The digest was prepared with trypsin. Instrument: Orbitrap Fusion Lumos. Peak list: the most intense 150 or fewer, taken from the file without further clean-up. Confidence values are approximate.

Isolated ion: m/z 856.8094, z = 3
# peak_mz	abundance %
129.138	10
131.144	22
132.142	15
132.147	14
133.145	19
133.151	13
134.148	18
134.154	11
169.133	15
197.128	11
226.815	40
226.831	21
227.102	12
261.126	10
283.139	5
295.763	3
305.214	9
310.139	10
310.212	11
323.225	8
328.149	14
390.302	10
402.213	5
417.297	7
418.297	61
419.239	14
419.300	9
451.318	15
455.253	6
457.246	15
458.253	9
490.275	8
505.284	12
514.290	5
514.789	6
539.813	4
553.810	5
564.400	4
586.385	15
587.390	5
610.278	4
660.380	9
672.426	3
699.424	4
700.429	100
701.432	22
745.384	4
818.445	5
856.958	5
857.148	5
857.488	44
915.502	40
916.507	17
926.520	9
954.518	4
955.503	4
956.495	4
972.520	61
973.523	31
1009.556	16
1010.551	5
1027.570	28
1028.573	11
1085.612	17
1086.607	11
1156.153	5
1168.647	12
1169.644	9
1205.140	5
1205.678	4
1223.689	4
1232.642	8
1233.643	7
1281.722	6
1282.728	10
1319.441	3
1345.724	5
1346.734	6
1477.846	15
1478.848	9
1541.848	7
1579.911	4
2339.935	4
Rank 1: [TMTpro]-LPANPETPVIM[Oxidation]IGPGTGIAPFR 0.99
PTMs: a TMTpro tag on the N-terminus and oxidation on M11; Chemical formula: C111[13C]7H191N27[15N]2O32S; Theoretical neutral mass: 2567.4106 Da; Precursor mass error: -1.7 ppm; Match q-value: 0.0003; Neutral mass: 2567.406 Da; Order not shown by the fragments: P2-A3, P5-E6, P8-V9, G15-T16, G17-I18, P20-R22
Fragment assignments:
reporter ion: 129.138
reporter ion: 131.144
reporter ion: 132.142
reporter ion: 132.147
reporter ion: 133.145
reporter ion: 133.151
reporter ion: 134.148
reporter ion: 134.154
int. PV-CO: 169.133
int. PV: 197.128
int. PE: 227.102
int. IM[Oxidation]: 261.126
int. PAN: 283.139
whole tag: 305.214
int. PET-H2O: 310.139
int. PVI: 310.212
int. PET: 328.149
a1: 390.302
y3-NH3: 402.213
b1: 418.297
y3: 419.239
b1 isotope: 419.300
int. PVIM[Oxidation]: 457.246
int. PVIM[Oxidation] isotope: 458.253
y4: 490.275
b3: 586.385
b3 isotope: 587.390
int. PANPET: 610.278
y6: 660.380
b4: 700.429
b4 isotope: 701.432
y8: 818.445
y9: 915.502
y9 isotope: 916.507
b6: 926.520
y10-H2O: 954.518
y10-NH3: 955.503
y10: 972.520
y10 isotope: 973.523
b7-H2O: 1009.556
b7-H2O isotope: 1010.551
b7: 1027.570
b7 isotope: 1028.573
y11: 1085.612
y11 isotope: 1086.607
y12-CH4SO: 1168.647
y12-CH4SO isotope: 1169.644
b9-H2O: 1205.678
b9: 1223.689
y12: 1232.642
y12 isotope: 1233.643
y13-CH4SO: 1281.722
y13: 1345.724
y13 isotope: 1346.734
y15-CH4SO: 1477.846
y15-CH4SO isotope: 1478.848
y15: 1541.848